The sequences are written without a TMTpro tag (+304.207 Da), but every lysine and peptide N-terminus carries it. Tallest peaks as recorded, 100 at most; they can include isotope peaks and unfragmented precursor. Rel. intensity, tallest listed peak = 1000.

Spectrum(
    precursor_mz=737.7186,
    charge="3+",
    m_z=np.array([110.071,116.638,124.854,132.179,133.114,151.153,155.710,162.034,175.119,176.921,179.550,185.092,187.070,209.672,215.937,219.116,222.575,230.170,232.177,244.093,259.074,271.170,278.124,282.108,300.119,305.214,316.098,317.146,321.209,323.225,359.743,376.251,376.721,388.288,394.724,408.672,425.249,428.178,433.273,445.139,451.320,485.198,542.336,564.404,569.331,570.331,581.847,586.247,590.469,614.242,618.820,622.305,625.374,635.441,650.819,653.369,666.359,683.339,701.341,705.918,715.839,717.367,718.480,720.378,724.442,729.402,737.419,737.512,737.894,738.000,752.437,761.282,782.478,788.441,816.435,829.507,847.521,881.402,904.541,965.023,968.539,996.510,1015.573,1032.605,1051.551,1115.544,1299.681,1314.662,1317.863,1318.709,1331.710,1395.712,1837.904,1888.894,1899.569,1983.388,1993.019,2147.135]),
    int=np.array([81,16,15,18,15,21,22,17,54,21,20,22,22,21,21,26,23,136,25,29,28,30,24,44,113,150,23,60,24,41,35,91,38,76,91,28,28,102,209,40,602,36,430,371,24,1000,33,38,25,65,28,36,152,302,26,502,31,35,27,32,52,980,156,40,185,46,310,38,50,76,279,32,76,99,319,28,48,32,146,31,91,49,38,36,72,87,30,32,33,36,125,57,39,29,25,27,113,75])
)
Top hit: AGHM[+15.9949]VPSDQGEM[+15.9949]ALK
Estimated confidence: confident, 99%
Calculated mass: 2210.1321 Da
Matched intensity: 70%
Taxon: Mus musculus
Precursor neutral mass: 2210.134 Da
Order taken from the database: P6-D8
Ions assigned: H immonium (110.071) | internal-PS (185.092) | internal-GE (187.070) | internal-DQ (244.093) | internal-PSD-18 (282.108) | internal-PSD (300.119) | cleaved tag (305.214) | b1 (376.251) | internal-PSDQ (428.178) | b2 (433.273) | y1 (451.320) | internal-PSDQG (485.198) | a3 (542.336) | y2 (564.404) | b3 (570.331) | internal-PSDQGE (614.242) | b9(2+) (622.305) | y3 (635.441) | b10(2+) (650.819) | b4-64 (653.369) | b4 (717.367) | y4-64 (718.480) | b5-64 (752.437) | y4 (782.478) | a5 (788.441) | b5 (816.435) | y5-64 (847.521) | y6-64 (904.541) | y6 (968.539) | y7-64 (1032.605) | b8-64 (1051.551) | b8 (1115.544) | y10-64 (1331.710) | y10 (1395.712)

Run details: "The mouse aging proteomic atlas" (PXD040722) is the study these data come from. organism=Mus musculus. Tissue pulverised in liquid nitrogen; whole-tissue lysate in Laemmli buffer or low-soluble fraction after SDS/water washes; S-Trap trypsin digestion, TMT16plex labelling, high-pH RP fractionation; nano-LC C18 on Orbitrap Fusion Lumos, positive DDA. Sample details: strain: C57BL/6J; genotype: wild type; mixed in run: ages 6, 15, 24 and 30 months. Proteins were cut into peptides with trypsin. Acquisition instrument: Orbitrap Fusion Lumos.